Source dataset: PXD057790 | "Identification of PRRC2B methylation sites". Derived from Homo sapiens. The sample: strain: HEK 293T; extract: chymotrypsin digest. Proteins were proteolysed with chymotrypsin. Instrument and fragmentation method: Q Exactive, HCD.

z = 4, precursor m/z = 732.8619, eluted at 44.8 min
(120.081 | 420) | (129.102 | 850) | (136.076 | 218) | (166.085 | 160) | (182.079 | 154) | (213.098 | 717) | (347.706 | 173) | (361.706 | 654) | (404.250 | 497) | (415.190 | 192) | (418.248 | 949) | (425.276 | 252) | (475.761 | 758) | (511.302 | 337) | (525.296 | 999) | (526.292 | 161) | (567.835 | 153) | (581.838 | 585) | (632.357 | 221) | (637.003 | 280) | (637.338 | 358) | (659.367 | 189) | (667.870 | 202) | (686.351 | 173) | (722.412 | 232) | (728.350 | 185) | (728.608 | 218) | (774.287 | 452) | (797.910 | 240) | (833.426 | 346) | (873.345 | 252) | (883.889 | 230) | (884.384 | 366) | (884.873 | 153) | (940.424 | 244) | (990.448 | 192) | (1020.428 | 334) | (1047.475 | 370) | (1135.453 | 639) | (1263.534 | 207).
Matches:
#1 RNKVSHIDVITAEMAKDFVEDDTTHG | 0.99
Elemental formula: C124H198N36O44S
Share of listed intensity explained: 76%
Cleavages seen: 15 of 25
Protein match: Structural maintenance of chromosomes protein 3 (SMC3, Q9UQE7)
Position in protein: 1192-1217
Measured neutral mass: 2927.418 Da
Stretches of unproven order: R1-H6, E13-M14, E20-D22, H25-G26
Fragment assignments: y2 = 213.10, y4 = 415.19, y7 = 774.29, y8 = 873.35, y9 = 1020.43, y10 = 1135.45, y11 = 1263.53, y16^2+ = 883.89, y17^2+ = 940.42, y19^2+ = 1047.48, b6 = 722.41, b6^2+ = 361.71, b7^2+ = 418.25, b8^2+ = 475.76, b9^2+ = 525.30, b10^2+ = 581.84, b11^2+ = 632.36, b12^2+ = 667.87, b14^2+ = 797.91, b15^2+ = 833.43, b17^3+ = 637.00, b12-NH3^2+ = 659.37, prec-H2O^4+ = 728.35, prec-NH3^4+ = 728.61, imm F = 120.08, b17^3+ iso1 = 637.34, y16^2+ iso1 = 884.38